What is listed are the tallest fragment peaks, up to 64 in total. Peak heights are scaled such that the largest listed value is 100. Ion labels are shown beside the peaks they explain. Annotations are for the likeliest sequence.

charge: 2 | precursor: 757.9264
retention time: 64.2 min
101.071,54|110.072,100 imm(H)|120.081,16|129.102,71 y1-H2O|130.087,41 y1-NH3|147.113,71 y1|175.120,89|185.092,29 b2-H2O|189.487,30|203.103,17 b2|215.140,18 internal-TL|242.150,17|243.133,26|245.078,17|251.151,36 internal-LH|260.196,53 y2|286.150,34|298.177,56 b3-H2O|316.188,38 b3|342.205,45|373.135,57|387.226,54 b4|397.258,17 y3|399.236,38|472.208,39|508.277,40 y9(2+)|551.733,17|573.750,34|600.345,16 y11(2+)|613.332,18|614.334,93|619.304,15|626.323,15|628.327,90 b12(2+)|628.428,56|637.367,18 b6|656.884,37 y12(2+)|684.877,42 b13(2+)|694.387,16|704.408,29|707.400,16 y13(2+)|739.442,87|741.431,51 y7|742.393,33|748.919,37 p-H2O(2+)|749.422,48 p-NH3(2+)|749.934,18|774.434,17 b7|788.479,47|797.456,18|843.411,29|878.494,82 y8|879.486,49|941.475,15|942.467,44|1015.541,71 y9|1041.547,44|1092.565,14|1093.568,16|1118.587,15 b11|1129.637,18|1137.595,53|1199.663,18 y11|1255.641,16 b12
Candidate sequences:
#1 TTLALHHLSSGHLK - secure, 99%
Mods: none; Explained intensity: 49%; Cleavages seen: 10 of 13; Species: Homo sapiens; Neutral mass: 1513.838 Da; Residues whose order the peaks leave open: L8-G11

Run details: The sample is from Homo sapiens. Sample details: material: cell line; strain: OVISE. Proteolysis: trypsin. Fragmentation: HCD.